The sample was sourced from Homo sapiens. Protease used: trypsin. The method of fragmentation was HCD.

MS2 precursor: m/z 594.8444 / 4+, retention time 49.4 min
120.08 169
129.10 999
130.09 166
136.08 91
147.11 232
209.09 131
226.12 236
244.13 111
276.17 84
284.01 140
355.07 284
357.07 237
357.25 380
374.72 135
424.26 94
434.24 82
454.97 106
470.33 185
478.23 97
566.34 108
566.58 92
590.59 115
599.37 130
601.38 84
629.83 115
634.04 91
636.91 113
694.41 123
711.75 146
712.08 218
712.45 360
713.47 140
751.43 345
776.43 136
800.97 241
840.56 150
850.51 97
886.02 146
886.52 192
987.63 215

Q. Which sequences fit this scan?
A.
* DKAYKAVVNDATIFKLELPLK (prob. 0.99)

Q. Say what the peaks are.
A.
147.11	y1
357.25	y3
470.33	y4
599.37	y5
712.45	y6
840.56	y7
987.63	y8
601.38	y10(2+)
636.91	y11(2+)
694.41	y12(2+)
751.43	y13(2+)
800.97	y14(2+)
850.51	y15(2+)
886.02	y16(2+)
711.75	y19(3+)
244.13	b2
478.23	b4
776.43	b7
129.10	y1-H2O
130.09	y1-NH3
226.12	b2-H2O
629.83	b12-H2O(2+)
590.59	precursor-NH3(4+)
276.17	int(FK)
120.08	immonium F
136.08	immonium Y
712.08	y19(3+) iso1
886.52	y16(2+) iso1